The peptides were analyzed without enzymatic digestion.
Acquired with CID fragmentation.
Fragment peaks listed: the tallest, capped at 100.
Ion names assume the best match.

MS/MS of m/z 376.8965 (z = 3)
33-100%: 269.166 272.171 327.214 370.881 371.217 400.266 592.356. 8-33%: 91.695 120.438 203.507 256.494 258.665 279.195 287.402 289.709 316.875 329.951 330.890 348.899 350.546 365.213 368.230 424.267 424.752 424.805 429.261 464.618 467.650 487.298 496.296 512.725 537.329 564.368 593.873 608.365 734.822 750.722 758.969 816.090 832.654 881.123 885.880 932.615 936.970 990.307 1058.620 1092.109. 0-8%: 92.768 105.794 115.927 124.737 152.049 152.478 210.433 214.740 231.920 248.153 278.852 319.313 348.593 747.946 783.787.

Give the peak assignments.
y2 at 272.17 | y3 at 400.27 | y4 at 537.33 | y4++ at 269.17 | y5 at 608.37 | b3 at 327.21 | b4 at 424.27 | b6 at 592.36 | b7++ at 365.21 | b8++ at 429.26 | precursor-NH3+++ at 371.22

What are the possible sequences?
RLGPPAHKPR, firm